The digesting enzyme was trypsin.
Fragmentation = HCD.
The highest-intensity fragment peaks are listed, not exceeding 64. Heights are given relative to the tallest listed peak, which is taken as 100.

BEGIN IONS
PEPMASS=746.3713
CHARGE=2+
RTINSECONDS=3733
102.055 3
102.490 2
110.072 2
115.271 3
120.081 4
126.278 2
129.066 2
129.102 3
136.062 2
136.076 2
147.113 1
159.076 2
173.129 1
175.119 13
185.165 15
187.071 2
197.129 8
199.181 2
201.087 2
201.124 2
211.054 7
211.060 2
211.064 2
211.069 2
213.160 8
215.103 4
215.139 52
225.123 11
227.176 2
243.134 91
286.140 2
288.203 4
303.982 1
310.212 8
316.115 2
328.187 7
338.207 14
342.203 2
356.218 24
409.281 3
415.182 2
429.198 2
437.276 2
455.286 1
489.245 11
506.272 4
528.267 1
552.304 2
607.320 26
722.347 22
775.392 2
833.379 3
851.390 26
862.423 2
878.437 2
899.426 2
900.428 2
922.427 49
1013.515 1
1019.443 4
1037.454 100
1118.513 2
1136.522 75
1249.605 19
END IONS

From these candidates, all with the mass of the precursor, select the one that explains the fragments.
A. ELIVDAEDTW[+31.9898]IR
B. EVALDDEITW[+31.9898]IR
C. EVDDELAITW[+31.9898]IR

A; ELIVDAEDTW[+31.9898]IR. Matches (b and y ions) = 13 for A, 5 for B and 4 for C.

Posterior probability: 90%
Assignments: a(1) = 102.055, int. DA-CO = 159.076, y(1) = 175.119, int. IV-CO = 185.165, int. DA = 187.071, int. LI-CO = 199.181, int. AE = 201.087, int. IV = 213.160, int. VD = 215.103, a(2) = 215.139, b(2)-H2O = 225.123, int. LI = 227.176, b(2) = 243.134, int. VDA = 286.140, y(2) = 288.203, int. DAE = 316.115, int. IVD = 328.187, b(3)-H2O = 338.207, b(3) = 356.218, int. VDAE = 415.182, b(4)-H2O = 437.276, b(4) = 455.286, y(3)-NH3 = 489.245, y(3) = 506.272, b(5)-H2O = 552.304, y(4) = 607.320, y(5) = 722.347, y(6)-H2O = 833.379, y(6) = 851.390, y(7) = 922.427, y(8)-H2O = 1019.443, y(8) = 1037.454, y(9)-H2O = 1118.513, y(9) = 1136.522, y(10) = 1249.605